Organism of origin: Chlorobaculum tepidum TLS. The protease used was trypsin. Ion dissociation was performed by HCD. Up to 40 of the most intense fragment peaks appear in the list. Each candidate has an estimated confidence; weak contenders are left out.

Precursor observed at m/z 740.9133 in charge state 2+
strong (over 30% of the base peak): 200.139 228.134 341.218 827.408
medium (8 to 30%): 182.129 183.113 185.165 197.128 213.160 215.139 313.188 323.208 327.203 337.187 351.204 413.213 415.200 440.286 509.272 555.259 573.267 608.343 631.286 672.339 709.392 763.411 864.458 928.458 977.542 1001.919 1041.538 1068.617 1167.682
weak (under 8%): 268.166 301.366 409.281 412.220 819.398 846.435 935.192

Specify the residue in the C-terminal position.
Histidine, symbol H.

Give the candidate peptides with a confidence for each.
LVQVLTPVAM[Oxidation]SAVH
Assignment confidence: high
Not ruled out: -

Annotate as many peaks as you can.
y4 = 413.213, y6 +AM[Oxidation] = 631.286, y8 +PV = 827.408, y9 +T = 928.458, y10 +L = 1041.538, b2 +LV = 213.160, b3 +Q = 341.218, b4 +V = 440.286, b10 = 1068.617, y8-CH4SO = 763.411, y9-CH4SO = 864.458, y10-CH4SO = 977.542, b3-H2O = 323.208, a2 = 185.165, internal-PV = 197.128, internal-VQ-CO = 200.139, internal-LT = 215.139, internal-VQ = 228.134, internal-PVA = 268.166, internal-VQV = 327.203, internal-PVAM[Oxidation] = 415.200, internal-PVAM[Oxidation]SA = 573.267

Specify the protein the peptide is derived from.
NADH dehydrogenase I, subunit 4 (ndhD, Q8KEB4), residues 532 to 545.

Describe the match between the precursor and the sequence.
The calculated m/z comes out at 740.9132, for an error of +0.1 ppm.